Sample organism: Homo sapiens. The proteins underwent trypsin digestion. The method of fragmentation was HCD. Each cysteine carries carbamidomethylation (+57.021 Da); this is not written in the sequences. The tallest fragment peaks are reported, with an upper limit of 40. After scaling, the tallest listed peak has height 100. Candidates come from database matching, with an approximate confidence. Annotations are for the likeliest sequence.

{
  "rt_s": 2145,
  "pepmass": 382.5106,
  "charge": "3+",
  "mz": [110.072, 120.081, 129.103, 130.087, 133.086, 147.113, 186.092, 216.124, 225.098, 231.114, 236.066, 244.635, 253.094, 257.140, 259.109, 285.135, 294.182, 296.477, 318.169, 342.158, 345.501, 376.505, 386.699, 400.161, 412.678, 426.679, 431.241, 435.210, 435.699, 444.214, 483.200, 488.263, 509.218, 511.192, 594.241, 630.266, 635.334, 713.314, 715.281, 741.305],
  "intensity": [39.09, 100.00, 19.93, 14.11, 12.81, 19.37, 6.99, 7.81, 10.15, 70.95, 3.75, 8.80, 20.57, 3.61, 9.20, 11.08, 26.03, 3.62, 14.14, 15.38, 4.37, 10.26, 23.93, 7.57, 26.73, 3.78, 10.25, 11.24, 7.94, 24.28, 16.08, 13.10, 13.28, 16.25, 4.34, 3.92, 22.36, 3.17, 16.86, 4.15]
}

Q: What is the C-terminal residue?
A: Lysine, K.

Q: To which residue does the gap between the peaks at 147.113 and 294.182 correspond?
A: The observed gap, 147.069, agrees with the residue mass of phenylalanine (F), 147.068.

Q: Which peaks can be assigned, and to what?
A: 120.081 = imm. F, 231.114 = a2, 110.072 = imm. H, 294.182 = y2, 444.214 = y7^2, 386.699 = y6^2, 635.334 = y5, 253.094 = DH internal, 129.103 = y1-H2O, 147.113 = y1, 715.281 = b6, 511.192 = b4, 483.200 = a4, 342.158 = HFG internal, 318.169 = y5^2, 130.087 = y1-NH3, 488.263 = y4, 435.210 = y7-H2O^2, 285.135 = HF internal, 376.505 = p-H2O^3, 431.241 = y3, 225.098 = DH-CO internal, 259.109 = b2, 244.635 = y4^2, 435.699 = y7-NH3^2, 216.124 = y3^2, 400.161 = FDH internal, 345.501 = y8^3, 426.679 = b7^2, 296.477 = y7^3, 257.140 = HF-CO internal

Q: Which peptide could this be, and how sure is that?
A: (pyro)-QFDHFGHFK (very strong, 99%)